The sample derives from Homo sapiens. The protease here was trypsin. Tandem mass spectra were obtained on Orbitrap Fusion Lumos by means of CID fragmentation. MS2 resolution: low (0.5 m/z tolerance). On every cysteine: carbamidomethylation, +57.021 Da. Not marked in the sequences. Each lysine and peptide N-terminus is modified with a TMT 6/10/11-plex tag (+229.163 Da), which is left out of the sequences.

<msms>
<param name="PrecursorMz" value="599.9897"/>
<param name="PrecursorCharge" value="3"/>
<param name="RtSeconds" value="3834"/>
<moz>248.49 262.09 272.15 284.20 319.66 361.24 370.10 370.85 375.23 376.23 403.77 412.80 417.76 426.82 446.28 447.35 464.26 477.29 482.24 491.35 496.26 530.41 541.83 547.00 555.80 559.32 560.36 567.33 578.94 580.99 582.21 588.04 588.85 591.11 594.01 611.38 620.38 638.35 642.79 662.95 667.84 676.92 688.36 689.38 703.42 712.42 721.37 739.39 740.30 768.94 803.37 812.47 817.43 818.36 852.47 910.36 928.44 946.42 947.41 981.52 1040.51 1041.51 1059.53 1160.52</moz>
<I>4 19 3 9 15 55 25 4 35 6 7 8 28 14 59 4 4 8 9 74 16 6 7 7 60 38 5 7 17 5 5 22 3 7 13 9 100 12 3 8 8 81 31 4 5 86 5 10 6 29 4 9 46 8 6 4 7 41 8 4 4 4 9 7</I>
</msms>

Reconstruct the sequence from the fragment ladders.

Precursor (3+) at m/z 599.9897: neutral mass 1796.947 Da.

y ions in order from the C-terminus, measured from water plus a proton (19.018):
y2 262.09: +243.07 = a gap consistent with D + Q, or E + N, or G + W, or R + S
y3 375.23: +113.14 = L/I
y4 446.28: +71.05 = A
y5 559.32: +113.04 = L/I
y6 688.36: +129.04 = E
y7 817.43: +129.07 = E
y8 946.42: +128.99 = E
y9 1059.53: +113.11 = L/I
y10 1160.52: +100.99 = T
Beyond the last y ion, up to the whole peptide (MH+): 637.43 = a gap, not read here

Beginning at a proton (1.007), read the b ions from the N-terminus:
b2 496.26: +495.25 = a gap consistent with E + H, after taking off the terminal +229.16
b3 567.33: +71.07 = A
b4 638.35: +71.02 = A
b5 739.39: +101.04 = T
b6 852.47: +113.08 = L/I
b7 981.52: +129.05 = E

So far the sequence reads [gap 495.25]AATLEEELAL[gap 243.07], with masses in place of the unread parts. L = Leu or Ile.

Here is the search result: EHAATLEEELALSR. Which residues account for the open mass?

The gap of 495.25 is [TMT6plex]-EH, calculated 495.264.
The gap of 243.07 is SR, calculated 243.133.
The whole peptide comes to 1796.947 Da, against 1796.947 measured.

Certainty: 99%
Explained peaks:
| m/z | ion |
|---|---|
| 262.09 | y2+ |
| 375.23 | y3+ |
| 446.28 | y4+ |
| 559.32 | y5+ |
| 688.36 | y6+ |
| 817.43 | y7+ |
| 946.42 | y8+ |
| 1059.53 | y9+ |
| 530.41 | y9++ |
| 1160.52 | y10+ |
| 580.99 | y10++ |
| 496.26 | b2+ |
| 567.33 | b3+ |
| 284.20 | b3++ |
| 638.35 | b4+ |
| 319.66 | b4++ |
| 739.39 | b5+ |
| 370.10 | b5++ |
| 852.47 | b6+ |
| 426.82 | b6++ |
| 981.52 | b7+ |
| 491.35 | b7++ |
| 555.80 | b8++ |
| 620.38 | b9++ |
| 676.92 | b10++ |
| 712.42 | b11++ |
| 768.94 | b12++ |
| 812.47 | b13++ |
| 928.44 | y8-H2O+ |
| 642.79 | y12-H2O++ |
| 721.37 | b5-H2O+ |
| 417.76 | b6-H2O++ |
| 482.24 | b7-H2O++ |
| 611.38 | b9-H2O++ |
| 667.84 | b10-H2O++ |
| 703.42 | b11-H2O++ |
| 803.37 | b13-H2O++ |
| 594.01 | precursor-H2O+++ |
| 376.23 | y3+ isotope |
| 447.35 | y4+ isotope |
| 560.36 | y5+ isotope |
| 689.38 | y6+ isotope |
| 740.30 | b5+ isotope |
| 818.36 | y7+ isotope |
| 947.41 | y8+ isotope |